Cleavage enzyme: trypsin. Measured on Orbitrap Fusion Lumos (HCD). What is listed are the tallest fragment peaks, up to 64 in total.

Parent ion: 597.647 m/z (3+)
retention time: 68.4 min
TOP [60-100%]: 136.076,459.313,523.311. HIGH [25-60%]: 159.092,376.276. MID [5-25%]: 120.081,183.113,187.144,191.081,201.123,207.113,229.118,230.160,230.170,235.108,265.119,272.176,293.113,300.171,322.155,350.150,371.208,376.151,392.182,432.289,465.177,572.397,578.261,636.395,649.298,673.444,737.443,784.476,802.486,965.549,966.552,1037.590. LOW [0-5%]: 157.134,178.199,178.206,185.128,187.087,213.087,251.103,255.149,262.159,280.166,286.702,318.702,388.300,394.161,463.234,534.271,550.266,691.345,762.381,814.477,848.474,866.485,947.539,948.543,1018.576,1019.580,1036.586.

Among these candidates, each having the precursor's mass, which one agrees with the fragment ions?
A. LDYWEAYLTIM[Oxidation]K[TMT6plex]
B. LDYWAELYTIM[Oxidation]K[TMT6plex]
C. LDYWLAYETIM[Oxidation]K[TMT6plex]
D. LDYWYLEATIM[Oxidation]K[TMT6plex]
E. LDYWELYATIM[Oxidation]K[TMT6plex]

Option C.

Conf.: firm, 99%
Fragment assignments: 136.076 [imm Y] | 157.134 [int(LA-CO)] | 159.092 [imm W] | 185.128 [int(LA)] | 201.123 [a2+] | 207.113 [int(AY-CO)] | 229.118 [b2+] | 230.160 [y2-CH4SO++] | 230.170 [cleaved tag] | 235.108 [int(AY)] | 262.159 [y2++] | 265.119 [int(YE-CO)] | 272.176 [int(WL-CO)] | 286.702 [y3-CH4SO++] | 293.113 [int(YE)] | 300.171 [int(WL)] | 318.702 [y3++] | 322.155 [int(YW-CO)] | 350.150 [int(YW)] | 371.208 [int(WLA)] | 376.151 [int(YET-H2O)] | 376.276 [y1+] | 392.182 [b3+] | 394.161 [int(YET)] | 459.313 [y2-CH4SO+] | 463.234 [int(YWL)] | 465.177 [int(DYW)] | 523.311 [y2+] | 534.271 [int(YWLA)] | 550.266 [a4+] | 572.397 [y3-CH4SO+] | 578.261 [b4+] | 636.395 [y3+] | 673.444 [y4-CH4SO+] | 691.345 [b5+] | 737.443 [y4+] | 762.381 [b6+] | 802.486 [y5-CH4SO+] | 848.474 [y5-H2O+] | 866.485 [y5+] | 965.549 [y6-CH4SO+] | 966.552 [y6-CH4SO+ isotope] | 1036.586 [y7-CH4SO+]